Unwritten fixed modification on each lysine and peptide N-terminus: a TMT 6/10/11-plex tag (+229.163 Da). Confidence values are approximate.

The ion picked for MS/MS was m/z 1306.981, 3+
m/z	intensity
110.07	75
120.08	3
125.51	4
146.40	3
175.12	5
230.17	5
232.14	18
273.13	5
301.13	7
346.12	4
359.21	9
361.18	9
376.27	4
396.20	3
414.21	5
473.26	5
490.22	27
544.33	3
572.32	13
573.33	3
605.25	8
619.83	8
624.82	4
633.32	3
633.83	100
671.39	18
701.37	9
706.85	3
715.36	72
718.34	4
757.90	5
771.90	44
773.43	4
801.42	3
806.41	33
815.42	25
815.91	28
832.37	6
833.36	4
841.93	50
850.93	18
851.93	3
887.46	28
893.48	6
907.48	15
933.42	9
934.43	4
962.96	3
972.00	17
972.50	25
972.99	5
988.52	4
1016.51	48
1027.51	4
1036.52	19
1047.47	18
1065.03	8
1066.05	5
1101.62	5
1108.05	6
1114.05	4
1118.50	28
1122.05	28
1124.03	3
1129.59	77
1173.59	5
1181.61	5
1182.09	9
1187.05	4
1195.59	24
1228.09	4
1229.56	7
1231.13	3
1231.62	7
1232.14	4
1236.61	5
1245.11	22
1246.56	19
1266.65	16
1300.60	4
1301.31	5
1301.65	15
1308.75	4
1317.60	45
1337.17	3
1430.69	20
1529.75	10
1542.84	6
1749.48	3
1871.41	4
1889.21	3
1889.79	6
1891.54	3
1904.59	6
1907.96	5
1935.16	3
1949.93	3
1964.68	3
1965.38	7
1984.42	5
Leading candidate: ENVVTDEIHYLSAIEEGNFVIAQANTNLDEEGR
Chance of being right: 0.99
Formula: C166[13C]4H265N44[15N]O61
Monoisotopic mass: 3917.9122 Da
Matched intensity: 84%
Bond coverage: 31 of 32
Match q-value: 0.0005
Residues whose order the peaks leave open: T5-D6
Fragment matches: imm H (110.07), imm F (120.08), y1 (175.12), tag ion (230.17), y2 (232.14), internal HY-CO (273.13), internal HY (301.13), internal TDE (346.12), b1 (359.21), y3 (361.18), internal IHY (414.21), b2 (473.26), y4 (490.22), a3 (544.33), b3 (572.32), y5 (605.25), b9-H2O 2+ (624.82), b9 2+ (633.83), b4 (671.39), b10-NH3 2+ (706.85), b10 2+ (715.36), y6 (718.34), b11 2+ (771.90), b12-H2O 2+ (806.41), b12 2+ (815.42), b12 2+ isotope (815.91), y7 (832.37), b13-H2O 2+ (841.93), b13 2+ (850.93), b6 (887.46), b14 2+ (907.48), y8 (933.42), b15 2+ (972.00), b15 2+ isotope (972.50), a7 (988.52), b7 (1016.51), b16-H2O 2+ (1027.51), b16 2+ (1036.52), y9 (1047.47), b17 2+ (1065.03), y10 (1118.50), b18 2+ (1122.05), b8 (1129.59), b19 2+ (1195.59), b20-NH3 2+ (1236.61), b20 2+ (1245.11), y11 (1246.56), b9 (1266.65), parent-NH3 3+ (1301.31), parent-NH3 3+ isotope (1301.65), y12 (1317.60), b22 2+ (1337.17), y13 (1430.69), y14 (1529.75)

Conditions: The proteins underwent trypsin digestion. For these spectra the fragmentation method was HCD.